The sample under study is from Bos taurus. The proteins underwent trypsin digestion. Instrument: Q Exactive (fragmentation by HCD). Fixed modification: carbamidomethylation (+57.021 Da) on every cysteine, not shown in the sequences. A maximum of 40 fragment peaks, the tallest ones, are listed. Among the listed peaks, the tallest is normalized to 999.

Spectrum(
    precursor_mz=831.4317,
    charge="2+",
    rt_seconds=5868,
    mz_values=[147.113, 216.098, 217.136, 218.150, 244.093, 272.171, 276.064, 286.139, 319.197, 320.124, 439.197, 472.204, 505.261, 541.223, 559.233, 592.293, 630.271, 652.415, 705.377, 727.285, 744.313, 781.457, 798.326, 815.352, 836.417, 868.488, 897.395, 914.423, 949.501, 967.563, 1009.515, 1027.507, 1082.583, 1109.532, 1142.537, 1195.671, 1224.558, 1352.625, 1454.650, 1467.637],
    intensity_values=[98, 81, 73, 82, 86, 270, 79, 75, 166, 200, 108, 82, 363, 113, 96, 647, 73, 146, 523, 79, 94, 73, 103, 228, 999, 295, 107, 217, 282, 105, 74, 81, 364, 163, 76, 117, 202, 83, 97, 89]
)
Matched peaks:
m/z 272.171: y2 +PR
m/z 652.415: y6
m/z 781.457: y7 +E
m/z 868.488: y8 +S
m/z 967.563: y9 +V
m/z 1082.583: y10 +D
m/z 1195.671: y11 +I
m/z 320.124: b3 +FGD
Proposed sequence: FGDFIDVSEGPLIPR (high)
Calculated monoisotopic mass: 1660.8461 Da | Precursor mass error: +1.7 ppm | Share of listed intensity explained: 22% | Cleavages seen: 8 of 14 | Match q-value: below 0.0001 | Protein: Large ribosomal subunit protein mL39 (MRPL39, A0A3Q1M488) | Organism: Bos taurus | Observed mass: 1660.849 Da
Looks chimeric with: AEGSDVANAVLDGADCIMLSGETAK, charge 3, m/z 832.06; its peaks: y1 147.113, y2 218.150, y3 319.197, y5 505.261, b6 559.233, y6 592.293, b7 630.271, y7 705.377, b8 744.313, b9 815.352, y8 836.417, b10 914.423, y9 949.501, b11 1027.507, y10 1109.532, b12 1142.537, y11 1224.558, y13 1352.625, y14 1467.637